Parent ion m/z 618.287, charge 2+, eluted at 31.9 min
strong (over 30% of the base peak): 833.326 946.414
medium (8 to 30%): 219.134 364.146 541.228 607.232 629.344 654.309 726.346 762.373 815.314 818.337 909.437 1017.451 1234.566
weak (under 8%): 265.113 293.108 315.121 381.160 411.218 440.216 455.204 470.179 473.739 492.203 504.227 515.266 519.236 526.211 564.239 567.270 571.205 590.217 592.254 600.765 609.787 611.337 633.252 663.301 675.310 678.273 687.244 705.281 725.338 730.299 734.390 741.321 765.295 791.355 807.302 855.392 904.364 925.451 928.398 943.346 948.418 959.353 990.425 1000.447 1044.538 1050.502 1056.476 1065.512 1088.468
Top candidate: YEAQDPEIASL, 0.99
Mods: none
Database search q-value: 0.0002
From protein: Protein C10 (C12orf57, Q99622)
Order not shown by the fragments: Y1-E2, P6-E7, S10-L11
Identified fragments: 219.134: y2, 629.344: y6, 293.108: b2, 364.146: b3, 492.203: b4, 607.232: b5, 833.326: b7, 946.414: b8, 1017.451: b9, 611.337: y6-H2O, 726.346: y7-H2O, 855.392: y8-NH3, 925.451: y9-H2O, 590.217: b5-NH3, 687.244: b6-NH3, 815.314: b7-H2O, 928.398: b8-H2O, 1000.447: b9-NH3, 265.113: a2, 609.787: p-NH3 2+, 411.218: int(PEIA), 455.204: int(DPEI), 470.179: int(QDPE)

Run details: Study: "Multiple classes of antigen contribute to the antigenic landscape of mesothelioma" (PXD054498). Origin (species): Homo sapiens. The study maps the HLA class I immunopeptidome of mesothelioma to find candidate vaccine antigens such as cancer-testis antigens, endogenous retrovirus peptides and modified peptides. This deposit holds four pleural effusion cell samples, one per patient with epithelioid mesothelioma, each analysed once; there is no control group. The sample: material: pleural effusion cells; clinical group: epithelioid malignant pleural mesothelioma; extract: HLA class I peptides (W6/32 immunoprecipitation). Protease: none. The data come from Bruker Daltonics timsTOF series.